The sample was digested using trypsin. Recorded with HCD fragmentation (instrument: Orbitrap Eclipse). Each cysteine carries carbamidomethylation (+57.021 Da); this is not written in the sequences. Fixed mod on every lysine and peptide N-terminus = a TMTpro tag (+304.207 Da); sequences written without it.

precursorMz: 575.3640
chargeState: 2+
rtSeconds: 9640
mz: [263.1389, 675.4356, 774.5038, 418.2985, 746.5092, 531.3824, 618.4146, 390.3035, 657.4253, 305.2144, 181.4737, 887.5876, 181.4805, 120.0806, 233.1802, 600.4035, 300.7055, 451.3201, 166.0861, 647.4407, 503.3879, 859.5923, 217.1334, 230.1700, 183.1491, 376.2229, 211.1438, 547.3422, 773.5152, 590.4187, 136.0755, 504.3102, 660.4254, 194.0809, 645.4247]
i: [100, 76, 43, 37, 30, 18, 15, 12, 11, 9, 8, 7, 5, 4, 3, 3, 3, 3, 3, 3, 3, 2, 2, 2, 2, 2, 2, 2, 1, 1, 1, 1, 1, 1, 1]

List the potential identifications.
LLSGVLPF (almost certain)

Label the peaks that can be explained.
[(166.0861, "y1"), (263.1389, "y2"), (376.2229, "y3"), (418.2985, "b1"), (531.3824, "b2"), (618.4146, "b3"), (675.4356, "b4"), (774.5038, "b5"), (887.5876, "b6"), (600.4035, "b3-H2O"), (657.4253, "b4-H2O"), (390.3035, "a1"), (503.3879, "a2"), (590.4187, "a3"), (647.4407, "a4"), (746.5092, "a5"), (859.5923, "a6"), (183.1491, "internal-LP-CO"), (211.1438, "internal-LP"), (120.0806, "Imm-F"), (305.2144, "cleaved tag")]

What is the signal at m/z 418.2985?
The identity of the m/z 418.2985 peak is b1: the first residue (L), charge 1+.

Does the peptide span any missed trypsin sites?
No site was missed.

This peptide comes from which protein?
Nesprin-1 (Syne1, Q6ZWR6, Mus musculus), residues 6335 to 6342.

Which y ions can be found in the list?
y1, y2 and y3.